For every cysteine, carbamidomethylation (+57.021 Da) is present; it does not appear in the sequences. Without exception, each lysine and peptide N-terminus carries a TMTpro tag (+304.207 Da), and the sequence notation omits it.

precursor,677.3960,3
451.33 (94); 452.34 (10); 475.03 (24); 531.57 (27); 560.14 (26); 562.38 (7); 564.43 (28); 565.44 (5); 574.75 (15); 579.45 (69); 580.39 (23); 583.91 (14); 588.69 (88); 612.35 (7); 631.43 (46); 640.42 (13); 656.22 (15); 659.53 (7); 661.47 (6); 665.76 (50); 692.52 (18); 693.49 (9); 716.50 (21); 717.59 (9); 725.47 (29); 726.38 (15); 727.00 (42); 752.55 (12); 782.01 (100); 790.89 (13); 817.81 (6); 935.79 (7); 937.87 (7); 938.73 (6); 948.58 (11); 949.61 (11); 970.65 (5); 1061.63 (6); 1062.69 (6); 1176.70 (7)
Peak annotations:
ion	m/z
y1+ +K	451.33
y2+ +Q	579.45
y3+ +I	692.52
b7+	948.58
b7++	475.03
b8+ +L	1061.63
b8++	531.57
b9++ +G	560.14
b10++ +G	588.69
b13++ +YIQ	790.89
y2-NH3+	562.38
b4-H2O+	659.53
y1+ 13C	452.34
y2+ 13C	580.39
y3+ 13C	693.49
Proposed peptide: VSSVDGVLGGYIQK
Match confidence: fairly high, 90%
Modified residues: only the fixed ones
Molecular formula: C79[13C]14H154N18[15N]4O27
Cleavages seen: 7 of 13
From protein: Retinoblastoma-associated protein (RB1, P06400)
Species: Homo sapiens
Observed mass: 2029.166 Da
Stretches of unproven order: V1-V7

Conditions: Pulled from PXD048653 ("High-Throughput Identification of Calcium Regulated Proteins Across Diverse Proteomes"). Sample: Homo sapiens. Proteome integral solubility alteration (PISA) thermal stability assays were used to find proteins whose thermostability changes with calcium, across human cell lysate, yeast lysate and mouse mitochondria. In these runs, HEK293T lysates treated with EGTA, calcium, magnesium or calcium plus magnesium were heated over a 42-62 °C gradient, and the soluble fractions were TMTpro-multiplexed and fractionated. The sample: strain: HEK293T; material: cell lysate, soluble fraction after heating; treatment: thermal gradient 42-62 °C (PISA); fraction: 2. The sample was digested using trypsin. Acquired on Orbitrap Eclipse with CID. Fragment masses are of low resolution, good to about 0.5 m/z.